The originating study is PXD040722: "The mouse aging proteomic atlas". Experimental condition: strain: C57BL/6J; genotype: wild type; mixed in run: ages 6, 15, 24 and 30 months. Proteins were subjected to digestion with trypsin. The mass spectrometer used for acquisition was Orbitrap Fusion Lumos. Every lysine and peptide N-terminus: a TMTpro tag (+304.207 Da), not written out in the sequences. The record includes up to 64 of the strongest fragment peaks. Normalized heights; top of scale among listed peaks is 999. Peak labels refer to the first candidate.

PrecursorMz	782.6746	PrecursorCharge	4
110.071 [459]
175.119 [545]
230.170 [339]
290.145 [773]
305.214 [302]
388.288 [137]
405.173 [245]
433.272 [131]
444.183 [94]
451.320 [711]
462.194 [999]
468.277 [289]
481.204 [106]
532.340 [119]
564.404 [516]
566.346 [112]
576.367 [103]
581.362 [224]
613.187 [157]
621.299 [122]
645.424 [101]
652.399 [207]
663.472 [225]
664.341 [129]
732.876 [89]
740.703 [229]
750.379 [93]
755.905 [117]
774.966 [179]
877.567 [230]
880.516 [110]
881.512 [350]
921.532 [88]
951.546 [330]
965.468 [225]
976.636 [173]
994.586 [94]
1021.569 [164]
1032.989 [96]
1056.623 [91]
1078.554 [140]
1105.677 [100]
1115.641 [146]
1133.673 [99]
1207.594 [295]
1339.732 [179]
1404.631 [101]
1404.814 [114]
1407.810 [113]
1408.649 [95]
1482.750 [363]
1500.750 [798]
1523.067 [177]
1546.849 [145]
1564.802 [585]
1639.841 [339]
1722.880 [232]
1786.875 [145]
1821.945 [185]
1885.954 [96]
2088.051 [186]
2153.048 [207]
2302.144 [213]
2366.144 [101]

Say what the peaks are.
451.320 -> y1 +K; 564.404 -> y2 +I; 663.472 -> y3 +V; 877.567 -> y5 +DV; 976.636 -> y6 +V; 1105.677 -> y7 +E; 1339.732 -> b6; 755.905 -> b8++ +GN; 1639.841 -> b9 +E; 1786.875 -> b10 +M(ox); 1885.954 -> b11 +V; 2366.144 -> b15; 1722.880 -> b10-CH4SO; 1821.945 -> b11-CH4SO; 2088.051 -> b13-CH4SO; 2302.144 -> b15-CH4SO; 481.204 -> internal HEVD; 110.071 -> immonium H; 305.214 -> tag ion

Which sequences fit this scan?
NTEKEEGNEM(ox)VHEVDVVIK
Match confidence: 0.99

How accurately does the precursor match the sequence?
m/z calculated: 782.6745. Resulting error: +0.1 ppm.